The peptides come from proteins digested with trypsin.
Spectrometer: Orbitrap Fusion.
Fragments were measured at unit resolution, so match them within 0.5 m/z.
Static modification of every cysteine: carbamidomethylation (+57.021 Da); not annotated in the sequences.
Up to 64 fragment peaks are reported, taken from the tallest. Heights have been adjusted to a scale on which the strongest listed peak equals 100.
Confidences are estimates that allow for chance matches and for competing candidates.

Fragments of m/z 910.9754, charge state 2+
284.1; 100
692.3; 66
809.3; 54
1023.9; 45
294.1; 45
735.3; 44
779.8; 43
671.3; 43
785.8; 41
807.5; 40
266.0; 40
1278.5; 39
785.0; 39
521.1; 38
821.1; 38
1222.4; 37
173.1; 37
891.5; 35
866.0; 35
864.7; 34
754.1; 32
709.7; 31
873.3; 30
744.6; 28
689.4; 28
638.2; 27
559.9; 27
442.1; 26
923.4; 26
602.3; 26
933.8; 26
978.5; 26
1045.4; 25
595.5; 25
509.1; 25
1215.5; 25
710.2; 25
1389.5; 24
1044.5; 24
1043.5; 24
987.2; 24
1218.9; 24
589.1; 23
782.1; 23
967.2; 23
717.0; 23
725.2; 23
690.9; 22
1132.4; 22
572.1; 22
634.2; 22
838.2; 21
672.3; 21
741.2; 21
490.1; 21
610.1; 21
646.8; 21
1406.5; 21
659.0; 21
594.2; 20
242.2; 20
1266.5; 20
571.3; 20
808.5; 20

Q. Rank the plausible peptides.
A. {"LTSIQGNESGVTNILM[+15.9949]K": 0.99}

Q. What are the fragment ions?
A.
mz,ion
294.1,y2
634.2,y5
735.3,y6
891.5,y8
978.5,y9
1278.5,y12
1406.5,y13
1389.5,y13-NH3
284.1,b3-H2O

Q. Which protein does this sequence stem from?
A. Thioredoxin-disulfide reductase (Tery_1699, Q114W0), residues 203 to 219.